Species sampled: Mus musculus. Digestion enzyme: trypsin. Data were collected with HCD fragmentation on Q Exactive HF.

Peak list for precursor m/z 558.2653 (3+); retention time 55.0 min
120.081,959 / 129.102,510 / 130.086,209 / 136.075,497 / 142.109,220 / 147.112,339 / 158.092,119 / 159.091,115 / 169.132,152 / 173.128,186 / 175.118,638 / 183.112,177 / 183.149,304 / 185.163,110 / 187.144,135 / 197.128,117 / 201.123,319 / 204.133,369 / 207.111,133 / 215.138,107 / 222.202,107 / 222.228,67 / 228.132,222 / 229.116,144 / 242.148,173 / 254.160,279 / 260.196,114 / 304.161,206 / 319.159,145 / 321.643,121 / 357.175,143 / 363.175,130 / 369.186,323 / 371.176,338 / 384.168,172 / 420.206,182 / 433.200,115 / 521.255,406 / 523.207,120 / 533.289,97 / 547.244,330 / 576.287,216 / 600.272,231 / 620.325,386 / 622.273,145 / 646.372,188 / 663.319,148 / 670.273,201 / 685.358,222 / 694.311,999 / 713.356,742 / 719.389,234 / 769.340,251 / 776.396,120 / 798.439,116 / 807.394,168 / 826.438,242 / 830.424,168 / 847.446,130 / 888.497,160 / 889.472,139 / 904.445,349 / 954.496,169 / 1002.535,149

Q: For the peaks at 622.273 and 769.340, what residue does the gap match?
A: That is a gap of 147.067, so it matches phenylalanine (F) (residue mass 147.068).

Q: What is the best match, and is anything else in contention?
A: VPQHC(+57.02)FPIFNEER
Posterior probability: 99%
Competing matches: -

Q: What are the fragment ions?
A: 120.081 [imm F] | 158.092 [y1-NH3] | 169.132 [a2] | 175.118 [y1] | 197.128 [b2] | 304.161 [y2] | 363.175 [int PQH] | 433.200 [y3] | 523.207 [int PQHC(+57.02)] | 547.244 [y4] | 622.273 [b5] | 670.273 [int PQHC(+57.02)F] | 694.311 [y5] | 769.340 [b6] | 807.394 [y6] | 904.445 [y7]

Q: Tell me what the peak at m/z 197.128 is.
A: m/z 197.128 corresponds to b2, i.e. the first 2 residues (VP), charge 1+.

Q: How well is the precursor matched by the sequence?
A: Theoretical m/z = 558.2682, thus error = -5.2 ppm.